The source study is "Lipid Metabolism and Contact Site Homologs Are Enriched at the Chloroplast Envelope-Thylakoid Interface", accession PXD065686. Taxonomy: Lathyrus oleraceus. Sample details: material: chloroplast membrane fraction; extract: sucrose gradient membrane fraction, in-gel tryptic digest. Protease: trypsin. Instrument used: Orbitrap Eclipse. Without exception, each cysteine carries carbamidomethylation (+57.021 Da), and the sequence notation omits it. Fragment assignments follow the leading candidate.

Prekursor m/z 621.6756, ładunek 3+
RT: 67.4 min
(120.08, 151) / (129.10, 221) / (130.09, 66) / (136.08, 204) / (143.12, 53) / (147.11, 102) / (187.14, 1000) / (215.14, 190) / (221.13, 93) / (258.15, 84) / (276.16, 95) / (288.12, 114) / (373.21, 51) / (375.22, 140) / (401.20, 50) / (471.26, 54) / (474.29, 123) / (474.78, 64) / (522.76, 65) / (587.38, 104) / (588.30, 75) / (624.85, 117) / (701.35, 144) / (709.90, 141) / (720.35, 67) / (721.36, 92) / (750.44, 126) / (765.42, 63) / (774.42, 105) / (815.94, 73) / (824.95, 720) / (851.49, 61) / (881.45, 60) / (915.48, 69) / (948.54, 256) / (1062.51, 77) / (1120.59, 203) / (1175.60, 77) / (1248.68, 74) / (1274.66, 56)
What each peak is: y1-H2O at 129.10, y1-NH3 at 130.09, immonium Y at 136.08, y1 at 147.11, a2 at 187.14, b2 at 215.14, y2-H2O at 258.15, y2 at 276.16, int TQ(deam)G at 288.12, y3 at 375.22, int LTQ(deam)G at 401.20, y4 at 474.29, y8^2 at 474.78, y5 at 587.38, y11^2 at 624.85, y13^2 at 709.90, y6 at 750.44, y14-H2O^2 at 765.42, y14^2 at 774.42, y15-H2O^2 at 815.94, y15^2 at 824.95, y7 at 851.49, b9 at 915.48, y8 at 948.54, y10 at 1120.59, y11 at 1248.68
Suggested sequence: TLTQ(deam)GLKGDPTYLVVEK
Posterior probability: 0.99
Modified residues: deamidation on Q4; Formula: C84H139N19O28; Calculated mass: 1862.0037 Da; Precursor error: +0.7 ppm; Bond coverage: 13 of 16